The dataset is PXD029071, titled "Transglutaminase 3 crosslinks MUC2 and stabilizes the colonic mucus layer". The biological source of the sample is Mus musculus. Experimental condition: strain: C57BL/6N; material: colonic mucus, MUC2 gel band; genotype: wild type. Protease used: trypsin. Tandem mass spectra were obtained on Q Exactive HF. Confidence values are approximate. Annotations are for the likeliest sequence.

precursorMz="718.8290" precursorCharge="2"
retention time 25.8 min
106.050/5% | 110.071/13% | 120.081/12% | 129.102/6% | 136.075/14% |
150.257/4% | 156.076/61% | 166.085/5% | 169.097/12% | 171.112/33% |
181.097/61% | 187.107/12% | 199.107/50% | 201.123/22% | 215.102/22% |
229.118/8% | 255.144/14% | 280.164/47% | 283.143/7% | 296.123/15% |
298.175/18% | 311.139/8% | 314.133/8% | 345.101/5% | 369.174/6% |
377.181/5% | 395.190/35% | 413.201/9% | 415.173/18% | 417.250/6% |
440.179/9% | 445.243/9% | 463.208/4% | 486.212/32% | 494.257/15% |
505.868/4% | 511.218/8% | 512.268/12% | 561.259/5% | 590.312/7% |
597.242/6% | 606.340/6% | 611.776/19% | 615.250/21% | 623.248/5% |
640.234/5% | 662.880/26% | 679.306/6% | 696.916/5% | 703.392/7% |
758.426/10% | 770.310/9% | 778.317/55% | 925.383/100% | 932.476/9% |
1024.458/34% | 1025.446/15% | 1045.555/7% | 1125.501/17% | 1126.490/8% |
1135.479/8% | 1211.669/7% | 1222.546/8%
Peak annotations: 156.08 (y1), 255.14 (y2), 415.17 (y3), 486.21 (y4), 615.25 (y5), 778.32 (y6), 925.38 (y7), 1024.46 (y8), 1125.50 (y9), 1222.55 (y10), 611.78 (y10²⁺), 215.10 (b2), 413.20 (b4), 512.27 (b5), 597.24 (y5-H2O), 395.19 (b4-H2O), 494.26 (b5-H2O), 187.11 (a2), 171.11 (internal PT-CO), 181.10 (internal PT-H2O), 199.11 (internal PT), 201.12 (internal TV), 280.16 (internal PTV-H2O), 283.14 (internal FY-CO), 296.12 (internal DPT-H2O), 298.18 (internal PTV), 311.14 (internal FY), 314.13 (internal DPT), 440.18 (internal FYE), 445.24 (internal PTVF), 511.22 (internal FYEA), 110.07 (imm H), 120.08 (imm F), 136.08 (imm Y)
What it could be:
- VDPTVFYEAC[Carbamidomethyl]VH: confident
PTMs: carbamidomethylation on C10
Molecular formula: C65H93N15O20S
Monoisotopic mass: 1435.6442 Da
Precursor error: -0.5 ppm
Matched intensity: 79%
Bond coverage: 10 of 11
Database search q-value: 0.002
Source protein: Mucin-2 (Muc2, Q80Z19)
Position in protein: 1064-1075
Organism: Mus musculus